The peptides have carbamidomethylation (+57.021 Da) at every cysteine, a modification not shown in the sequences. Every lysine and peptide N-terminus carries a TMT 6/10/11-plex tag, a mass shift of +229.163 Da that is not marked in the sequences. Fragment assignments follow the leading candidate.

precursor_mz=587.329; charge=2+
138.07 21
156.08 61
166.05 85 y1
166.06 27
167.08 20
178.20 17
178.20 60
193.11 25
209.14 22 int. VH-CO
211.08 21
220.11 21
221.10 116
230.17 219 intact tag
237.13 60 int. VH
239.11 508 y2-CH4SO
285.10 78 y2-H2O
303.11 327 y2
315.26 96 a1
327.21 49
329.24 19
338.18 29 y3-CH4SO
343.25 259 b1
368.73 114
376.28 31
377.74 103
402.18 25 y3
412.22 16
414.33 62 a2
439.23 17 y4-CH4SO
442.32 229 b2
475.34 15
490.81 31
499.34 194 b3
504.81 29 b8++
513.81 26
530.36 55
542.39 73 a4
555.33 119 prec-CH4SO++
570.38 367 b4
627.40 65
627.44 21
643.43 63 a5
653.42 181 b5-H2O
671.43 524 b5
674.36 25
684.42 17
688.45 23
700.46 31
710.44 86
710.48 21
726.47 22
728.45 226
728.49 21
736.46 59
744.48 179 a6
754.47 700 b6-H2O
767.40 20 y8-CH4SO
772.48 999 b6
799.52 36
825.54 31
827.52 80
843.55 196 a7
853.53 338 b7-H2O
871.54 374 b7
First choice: LVGATTVHM[+15.9949], 99%
Molecular formula: C48[13C]4H89N12[15N]O15S | Calculated monoisotopic mass: 1172.6426 Da | Share of listed intensity explained: 80% | Bonds covered: 8 of 8 | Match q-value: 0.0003 | Protein's organism: Mus musculus | Neutral mass: 1172.643 Da | Order not shown by the fragments: none

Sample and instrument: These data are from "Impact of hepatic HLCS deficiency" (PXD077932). The origin of the sample is Mus musculus. Experimental condition: run type: fraction series; material: liver; genotype: Hlcs floxed; time: 24 h fasted; tmt mix: eGFP-injected control and iCre-injected Hlcs liver knockout; fraction: 3. Digestion of the proteins employed trypsin. Fragment spectra were generated by HCD and measured on Orbitrap Fusion Lumos.